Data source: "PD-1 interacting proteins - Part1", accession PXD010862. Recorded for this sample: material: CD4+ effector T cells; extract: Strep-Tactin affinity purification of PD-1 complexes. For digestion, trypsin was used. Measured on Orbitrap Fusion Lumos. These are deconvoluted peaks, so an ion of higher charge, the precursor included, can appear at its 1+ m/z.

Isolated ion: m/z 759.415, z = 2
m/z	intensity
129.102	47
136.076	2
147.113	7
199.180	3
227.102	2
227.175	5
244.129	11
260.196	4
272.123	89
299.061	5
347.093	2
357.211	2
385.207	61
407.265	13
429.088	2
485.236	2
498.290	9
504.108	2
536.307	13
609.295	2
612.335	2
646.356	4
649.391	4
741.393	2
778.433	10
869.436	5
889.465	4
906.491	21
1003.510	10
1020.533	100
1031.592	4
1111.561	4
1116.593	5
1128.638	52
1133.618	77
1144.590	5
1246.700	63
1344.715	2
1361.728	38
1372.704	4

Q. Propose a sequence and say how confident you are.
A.
1. [Carbamidomethyl]-VDLLNQEIEFLK: probable

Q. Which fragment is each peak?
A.
y8 1020.533
b2 272.123
y9 1133.618
y10 1246.700
b3 385.207
a1 129.102
y11 1361.728
y7 906.491
y4 536.307
y3 407.265
a2 244.129
y8-NH3 1003.510
y6 778.433
b4 498.290
y1 147.113
y9-NH3 1116.593
b7 869.436
internal LL 227.175
y5 649.391
y2 260.196
y7-NH3 889.465
b9 1111.561
internal LL-CO 199.180
a3 357.211
internal LNQE 485.236
b5 612.335